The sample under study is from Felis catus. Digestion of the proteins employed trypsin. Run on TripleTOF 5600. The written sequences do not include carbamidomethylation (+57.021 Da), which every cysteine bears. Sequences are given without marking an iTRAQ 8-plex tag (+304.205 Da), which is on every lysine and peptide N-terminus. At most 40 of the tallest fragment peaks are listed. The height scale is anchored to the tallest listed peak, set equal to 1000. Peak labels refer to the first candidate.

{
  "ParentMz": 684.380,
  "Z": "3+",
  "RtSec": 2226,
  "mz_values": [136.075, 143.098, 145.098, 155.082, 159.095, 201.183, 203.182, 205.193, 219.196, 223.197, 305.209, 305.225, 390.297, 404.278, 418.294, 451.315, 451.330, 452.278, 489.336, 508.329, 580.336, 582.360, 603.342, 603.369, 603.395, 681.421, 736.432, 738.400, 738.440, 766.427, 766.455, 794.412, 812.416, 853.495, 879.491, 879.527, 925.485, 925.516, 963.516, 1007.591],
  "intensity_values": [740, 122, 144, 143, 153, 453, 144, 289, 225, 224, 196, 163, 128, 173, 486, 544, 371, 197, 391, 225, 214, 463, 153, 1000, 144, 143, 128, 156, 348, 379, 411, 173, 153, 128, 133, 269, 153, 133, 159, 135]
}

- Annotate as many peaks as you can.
  136.075,immonium Y
451.315,y1
738.440,y4
508.329,y2
580.336,b2
452.278,b1
305.209,intact tag
794.412,b4-H2O
812.416,b4
925.516,b5

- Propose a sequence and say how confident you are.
  FQMTLYPGATEGK
Confidence: fairly high